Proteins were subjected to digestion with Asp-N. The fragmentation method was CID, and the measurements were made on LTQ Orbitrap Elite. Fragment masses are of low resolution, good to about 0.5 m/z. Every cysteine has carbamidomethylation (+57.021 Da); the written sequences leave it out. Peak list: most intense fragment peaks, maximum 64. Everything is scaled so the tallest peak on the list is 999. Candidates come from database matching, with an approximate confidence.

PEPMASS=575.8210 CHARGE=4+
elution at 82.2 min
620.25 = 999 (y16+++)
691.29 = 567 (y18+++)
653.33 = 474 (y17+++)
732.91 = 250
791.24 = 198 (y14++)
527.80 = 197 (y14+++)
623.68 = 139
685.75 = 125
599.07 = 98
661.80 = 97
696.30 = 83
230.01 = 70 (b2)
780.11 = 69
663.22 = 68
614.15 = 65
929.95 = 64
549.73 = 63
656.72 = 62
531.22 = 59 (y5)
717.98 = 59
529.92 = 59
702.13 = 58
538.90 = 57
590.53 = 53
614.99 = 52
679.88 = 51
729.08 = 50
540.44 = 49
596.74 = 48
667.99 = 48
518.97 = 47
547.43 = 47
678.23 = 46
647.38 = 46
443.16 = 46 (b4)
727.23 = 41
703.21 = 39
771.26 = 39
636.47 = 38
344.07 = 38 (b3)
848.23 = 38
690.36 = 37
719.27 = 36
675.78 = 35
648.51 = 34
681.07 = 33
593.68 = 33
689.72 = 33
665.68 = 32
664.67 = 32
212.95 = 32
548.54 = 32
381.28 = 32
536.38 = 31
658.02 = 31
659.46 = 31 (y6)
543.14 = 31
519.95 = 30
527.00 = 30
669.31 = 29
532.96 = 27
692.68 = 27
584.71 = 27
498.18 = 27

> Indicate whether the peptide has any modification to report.
No reportable modification.

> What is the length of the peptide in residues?
Peptide length = 20 residues.

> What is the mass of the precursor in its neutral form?
2299.255 Da, found by subtracting 1.00728 from the m/z and multiplying the difference by 4.

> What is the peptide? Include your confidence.
DNNVYNPEKVKNLLKEAKLA
ID confidence: near certain, 99%
Lower-ranked matches: -

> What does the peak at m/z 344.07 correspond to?
The m/z 344.07 peak is b3, meaning the first 3 residues (DNN), charge 1+.

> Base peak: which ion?
It is y16+++ at m/z 620.25: the last 16 residues (YNPEKVKNLLKEAKLA), charge 3+.

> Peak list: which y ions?
y5, y6, y14, y16, y17 and y18.